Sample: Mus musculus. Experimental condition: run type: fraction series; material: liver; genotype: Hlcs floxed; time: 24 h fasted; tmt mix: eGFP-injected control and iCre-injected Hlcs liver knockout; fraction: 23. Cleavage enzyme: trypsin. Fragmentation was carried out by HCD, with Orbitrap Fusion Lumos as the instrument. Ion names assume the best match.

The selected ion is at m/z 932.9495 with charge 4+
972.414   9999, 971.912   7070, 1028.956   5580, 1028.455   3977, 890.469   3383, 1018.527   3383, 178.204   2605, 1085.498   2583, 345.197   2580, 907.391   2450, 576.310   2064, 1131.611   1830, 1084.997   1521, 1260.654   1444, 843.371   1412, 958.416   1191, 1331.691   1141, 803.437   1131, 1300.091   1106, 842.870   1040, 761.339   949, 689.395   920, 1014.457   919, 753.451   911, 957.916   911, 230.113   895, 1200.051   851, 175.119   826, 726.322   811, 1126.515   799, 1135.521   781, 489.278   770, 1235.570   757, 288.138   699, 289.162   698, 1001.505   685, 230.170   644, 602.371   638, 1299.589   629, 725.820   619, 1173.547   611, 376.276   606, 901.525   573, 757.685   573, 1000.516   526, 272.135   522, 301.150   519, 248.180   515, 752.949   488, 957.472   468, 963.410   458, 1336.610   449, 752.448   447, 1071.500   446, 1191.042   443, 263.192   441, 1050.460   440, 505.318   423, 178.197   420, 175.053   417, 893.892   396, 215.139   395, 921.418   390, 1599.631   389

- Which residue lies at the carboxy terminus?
  Residue: arginine (R).

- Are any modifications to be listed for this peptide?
  Yes. Present: a TMT 6/10/11-plex tag on the N-terminus, deamidation on N1 and carbamidomethylation on C3.

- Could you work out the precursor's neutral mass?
  The expression (m/z − 1.00728) × 4 evaluates to 3727.769 Da.

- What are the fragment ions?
  175.12 = y1 | 215.14 = int LT | 230.11 = int TQ | 230.17 = whole tag | 272.14 = y2-NH3 | 289.16 = y2 | 301.15 = int TQA | 345.20 = b1 | 489.28 = y4 | 576.31 = y5 | 689.40 = y6 | 725.82 = b10++ | 726.32 = b10++ 13C | 761.34 = b11++ | 803.44 = y7 | 842.87 = b12++ | 843.37 = b12++ 13C | 890.47 = y8 | 907.39 = b13++ | 921.42 = b6 | 971.91 = b14++ | 972.41 = b14++ 13C | 1000.52 = y9-H2O | 1001.51 = y9-NH3 | 1018.53 = y9 | 1028.46 = b15++ | 1028.96 = b15++ 13C | 1050.46 = b7 | 1085.00 = b16++ | 1085.50 = b16++ 13C | 1126.52 = b17-H2O++ | 1131.61 = y10 | 1135.52 = b17++ | 1191.04 = b18-NH3++ | 1260.65 = y11 | 1299.59 = b20++ | 1300.09 = b20++ 13C | 1331.69 = y12

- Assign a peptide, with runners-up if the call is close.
  * [TMT6plex]-N[Deamidated]SC[Carbamidomethyl]ISEEERDAYEELLTQAEIQSNISTVNR (98%)